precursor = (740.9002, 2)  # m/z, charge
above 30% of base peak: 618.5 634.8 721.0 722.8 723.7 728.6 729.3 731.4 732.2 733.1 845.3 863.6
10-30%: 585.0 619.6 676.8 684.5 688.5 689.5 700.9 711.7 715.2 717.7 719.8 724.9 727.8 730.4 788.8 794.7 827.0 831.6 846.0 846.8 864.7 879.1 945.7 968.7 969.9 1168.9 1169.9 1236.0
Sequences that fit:
- NVVAEHNVPFQVK, 99%
Modified residues: none
Formula: C67H105N19O19
Theoretical neutral mass: 1479.7834 Da
Bond coverage: 6 of 12
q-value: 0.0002
Precursor neutral mass: 1479.786 Da
Stretches of unproven order: N1-V2, A4-E5, P9-K13
Ions assigned:
precursor-H2O++	732.2
b8	863.6
y5	618.5
y11++	634.8
y10	1168.9
y5 iso1	619.6
b8 iso1	864.7
y8	968.7
y10 iso1	1169.9
y6	717.7
y10++	585.0
y7	831.6

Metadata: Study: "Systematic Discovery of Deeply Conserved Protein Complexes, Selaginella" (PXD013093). The sample comes from Selaginella moellendorffii. Protease for the digest: trypsin. MS/MS acquired on Orbitrap Fusion Lumos. Fragments were measured at unit resolution, so match them within 0.5 m/z.